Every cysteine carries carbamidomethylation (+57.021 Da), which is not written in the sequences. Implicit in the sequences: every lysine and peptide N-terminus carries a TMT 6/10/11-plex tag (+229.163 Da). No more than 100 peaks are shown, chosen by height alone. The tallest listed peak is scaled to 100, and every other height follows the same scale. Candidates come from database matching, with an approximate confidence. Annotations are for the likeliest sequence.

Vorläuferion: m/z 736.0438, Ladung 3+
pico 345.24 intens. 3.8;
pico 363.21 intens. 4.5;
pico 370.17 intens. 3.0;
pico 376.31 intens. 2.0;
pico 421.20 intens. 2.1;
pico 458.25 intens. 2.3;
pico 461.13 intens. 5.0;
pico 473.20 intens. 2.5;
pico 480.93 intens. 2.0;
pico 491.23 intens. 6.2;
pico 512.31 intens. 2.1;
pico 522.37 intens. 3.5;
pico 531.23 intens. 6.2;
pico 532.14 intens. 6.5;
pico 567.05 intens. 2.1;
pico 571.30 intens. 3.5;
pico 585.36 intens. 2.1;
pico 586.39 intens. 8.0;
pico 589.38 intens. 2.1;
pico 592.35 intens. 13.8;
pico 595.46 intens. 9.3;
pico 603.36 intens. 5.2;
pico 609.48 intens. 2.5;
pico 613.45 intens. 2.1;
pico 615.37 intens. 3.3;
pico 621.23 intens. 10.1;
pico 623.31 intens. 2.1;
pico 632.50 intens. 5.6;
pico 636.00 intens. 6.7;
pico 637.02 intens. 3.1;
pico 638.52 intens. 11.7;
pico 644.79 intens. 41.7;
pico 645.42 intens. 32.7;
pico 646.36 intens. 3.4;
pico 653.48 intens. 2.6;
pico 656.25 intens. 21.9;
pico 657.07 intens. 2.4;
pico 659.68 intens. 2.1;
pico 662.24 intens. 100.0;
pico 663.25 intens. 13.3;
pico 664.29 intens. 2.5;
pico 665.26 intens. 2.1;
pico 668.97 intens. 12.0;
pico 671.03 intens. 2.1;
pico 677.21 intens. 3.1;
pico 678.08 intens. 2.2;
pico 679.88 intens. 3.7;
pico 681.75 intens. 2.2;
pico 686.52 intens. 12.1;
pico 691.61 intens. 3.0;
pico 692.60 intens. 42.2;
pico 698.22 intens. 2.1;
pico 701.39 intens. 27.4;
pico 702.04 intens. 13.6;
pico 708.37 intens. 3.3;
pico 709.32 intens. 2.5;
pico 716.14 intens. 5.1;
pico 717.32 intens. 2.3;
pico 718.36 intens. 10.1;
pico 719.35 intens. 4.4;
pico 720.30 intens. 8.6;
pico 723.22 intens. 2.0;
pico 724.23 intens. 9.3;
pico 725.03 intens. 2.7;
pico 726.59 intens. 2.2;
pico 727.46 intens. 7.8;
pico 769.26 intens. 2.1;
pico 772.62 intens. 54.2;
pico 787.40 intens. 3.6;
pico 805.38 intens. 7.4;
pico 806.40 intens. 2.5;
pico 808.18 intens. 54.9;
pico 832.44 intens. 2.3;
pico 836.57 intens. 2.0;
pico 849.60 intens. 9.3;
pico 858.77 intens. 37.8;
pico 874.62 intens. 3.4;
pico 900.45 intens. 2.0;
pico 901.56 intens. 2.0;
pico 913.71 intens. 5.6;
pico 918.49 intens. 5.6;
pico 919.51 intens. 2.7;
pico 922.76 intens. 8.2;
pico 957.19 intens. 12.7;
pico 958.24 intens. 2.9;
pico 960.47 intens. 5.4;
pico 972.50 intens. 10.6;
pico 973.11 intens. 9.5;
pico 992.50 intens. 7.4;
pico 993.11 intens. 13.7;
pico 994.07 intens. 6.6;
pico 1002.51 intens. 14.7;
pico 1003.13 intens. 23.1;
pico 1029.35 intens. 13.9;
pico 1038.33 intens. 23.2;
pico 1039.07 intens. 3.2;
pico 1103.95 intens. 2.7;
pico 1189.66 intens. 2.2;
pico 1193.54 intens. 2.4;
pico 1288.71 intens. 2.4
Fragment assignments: y(3) +CAL (363.21) | y(4) +Q (491.23) | y(5) +T (592.35) | y(8) +AAA (805.38) | y(9) +I (918.49) | b(4) (662.24) | b(6) +GL (832.44) | b(7) +Q (960.47) | b(9) +TQ (1189.66) | b(9)^2 (595.46) | b(10) +V (1288.71) | b(10)^2 (644.79) | b(13)^2 +IAA (772.62) | b(14)^2 +A (808.18) | b(15)^2 +T (858.77) | b(16)^2 +Q (922.76) | b(17)^2 +C (1002.51) | b(18)^2 +A (1038.33) | b(11)-H2O^2 (692.60) | b(15)-H2O^2 (849.60) | b(11)^2 or b(5)-H2O (701.39) | y(8) iso1 (806.40) | y(9) iso1 (919.51)
Putative peptide: TEDSGLQTQVIAAATQCAL (0.99)
Precursor error: -2.5 ppm
Share of listed intensity explained: 52%
Backbone bonds with an ion: 12 of 18
Observed mass: 2205.110 Da
Peptide ends: one end was not made by the enzyme
Order taken from the database: T1-S4, G5-L6, T8-Q9

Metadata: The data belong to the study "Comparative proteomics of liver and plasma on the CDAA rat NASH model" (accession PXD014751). The sample originates from Rattus norvegicus. Experimental condition: strain: Han Wistar (RjHan:WI); time: 12 weeks on diet; diet: CDAA and CSAA animals mixed in one TMT plex. The digesting enzyme was trypsin. Instrument and fragmentation method: Orbitrap Fusion Lumos, CID. Fragment m/z values are accurate only to about 0.5.